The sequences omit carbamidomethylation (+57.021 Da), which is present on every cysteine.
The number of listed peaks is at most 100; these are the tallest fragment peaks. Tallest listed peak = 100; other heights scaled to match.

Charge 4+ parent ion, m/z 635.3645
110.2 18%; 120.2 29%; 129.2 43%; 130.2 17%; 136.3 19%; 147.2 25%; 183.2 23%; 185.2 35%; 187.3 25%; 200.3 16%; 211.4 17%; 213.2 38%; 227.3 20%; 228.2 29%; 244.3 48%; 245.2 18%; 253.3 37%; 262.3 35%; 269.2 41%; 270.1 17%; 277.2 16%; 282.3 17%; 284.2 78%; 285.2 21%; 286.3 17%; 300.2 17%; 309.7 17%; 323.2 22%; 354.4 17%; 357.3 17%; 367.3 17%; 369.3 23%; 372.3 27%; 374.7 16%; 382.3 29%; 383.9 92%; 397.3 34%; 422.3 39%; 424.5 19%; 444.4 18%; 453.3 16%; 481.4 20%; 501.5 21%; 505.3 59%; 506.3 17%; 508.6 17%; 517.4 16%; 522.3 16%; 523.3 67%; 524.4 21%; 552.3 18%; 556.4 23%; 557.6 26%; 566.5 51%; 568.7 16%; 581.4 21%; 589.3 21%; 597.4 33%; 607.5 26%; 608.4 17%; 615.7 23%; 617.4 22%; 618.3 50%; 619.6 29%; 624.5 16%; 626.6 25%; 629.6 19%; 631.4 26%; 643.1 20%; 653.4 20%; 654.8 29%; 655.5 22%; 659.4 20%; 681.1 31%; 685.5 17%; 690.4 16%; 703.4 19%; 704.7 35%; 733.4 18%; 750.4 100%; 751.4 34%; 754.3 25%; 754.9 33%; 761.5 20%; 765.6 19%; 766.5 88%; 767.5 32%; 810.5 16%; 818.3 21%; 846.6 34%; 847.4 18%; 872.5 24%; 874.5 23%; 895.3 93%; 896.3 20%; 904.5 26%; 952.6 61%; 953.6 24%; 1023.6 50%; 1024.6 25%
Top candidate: HGQVTLNPGNLVATLAGEPLALKPK
Est. probability: 99%
Precursor mass error: -1.6 ppm
Bonds covered: 14 of 24
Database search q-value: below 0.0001
Peak assignments: {"147.2": "y1 +K", "244.3": "y2 +P", "372.3": "y3 +K", "556.4": "y5 +AL", "766.5": "y7 +PL", "383.9": "y7++", "952.6": "y9 +GE", "1023.6": "y10 +A", "704.7": "y14++", "818.3": "y16++ +NL", "846.6": "y17++ +G", "895.3": "y18++ +P", "597.4": "y18+++", "323.2": "b3 +HGQ", "422.3": "b4 +V", "523.3": "b5 +T", "262.3": "b5++", "750.4": "b7 +LN", "424.5": "b8++ +P", "904.5": "b9 +G", "566.5": "b11++ +NL", "129.2": "y1-H2O", "505.3": "b5-H2O", "618.3": "b6-H2O", "110.2": "immonium H", "506.3": "b5-H2O 13C", "524.4": "b5 13C", "751.4": "b7 13C", "767.5": "y7 13C", "953.6": "y9 13C", "1024.6": "y10 13C"}

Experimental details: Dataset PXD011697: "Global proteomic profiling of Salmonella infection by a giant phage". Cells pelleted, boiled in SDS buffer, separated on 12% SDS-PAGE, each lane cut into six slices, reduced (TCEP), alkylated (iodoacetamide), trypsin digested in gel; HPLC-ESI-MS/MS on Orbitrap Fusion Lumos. Experimental condition: organism: Salmonella enterica serovar Typhimurium; material: cells; medium: M9CA medium with glucose. Enzymatic digestion was performed using trypsin. Note that the instrument was Orbitrap Fusion Lumos. Fragments were measured at unit resolution, so match them within 0.5 m/z.